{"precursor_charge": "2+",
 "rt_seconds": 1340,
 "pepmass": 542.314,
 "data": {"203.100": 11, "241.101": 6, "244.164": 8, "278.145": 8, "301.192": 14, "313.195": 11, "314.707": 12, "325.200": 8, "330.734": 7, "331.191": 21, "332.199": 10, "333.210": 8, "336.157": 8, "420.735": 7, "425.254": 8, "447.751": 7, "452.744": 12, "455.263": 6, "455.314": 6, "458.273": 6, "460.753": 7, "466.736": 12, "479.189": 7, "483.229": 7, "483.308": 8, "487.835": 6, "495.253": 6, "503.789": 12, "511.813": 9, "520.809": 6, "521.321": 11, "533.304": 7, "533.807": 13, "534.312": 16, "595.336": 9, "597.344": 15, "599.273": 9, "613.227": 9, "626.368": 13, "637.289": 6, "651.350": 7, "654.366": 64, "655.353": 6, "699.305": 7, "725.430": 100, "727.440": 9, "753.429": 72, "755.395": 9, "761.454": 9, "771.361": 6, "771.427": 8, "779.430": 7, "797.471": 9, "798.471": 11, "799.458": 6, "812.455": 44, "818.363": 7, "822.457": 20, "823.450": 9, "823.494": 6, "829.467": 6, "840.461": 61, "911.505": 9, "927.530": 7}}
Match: [+43.0058]-IRGINGVSPK (likely)
Measured neutral mass: 1082.613 Da
Annotated peaks: [(244.16, "y2"), (313.20, "b2"), (331.19, "y3"), (420.74, "b8²⁺"), (455.26, "y9-H2O²⁺"), (460.75, "b9-NH3²⁺"), (483.31, "b4"), (533.30, "prec-H2O²⁺"), (533.81, "prec-NH3²⁺"), (534.31, "prec-NH3²⁺ isotope"), (597.34, "b5"), (626.37, "a6"), (654.37, "b6"), (753.43, "b7"), (771.43, "y8"), (822.46, "b8-H2O"), (823.45, "b8-NH3"), (840.46, "b8"), (927.53, "y9")]

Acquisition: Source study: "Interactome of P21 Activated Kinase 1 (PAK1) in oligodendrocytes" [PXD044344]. The sample was sourced from Rattus norvegicus. Conditions of this sample: material: primary oligodendrocyte culture cells; treatment: anti-PAK1 immunoprecipitation; time: 4 days in vitro; extract: PAK1 immunoprecipitate, in-gel trypsin digest. Proteins were proteolysed with trypsin. The spectra were recorded on timsTOF Pro.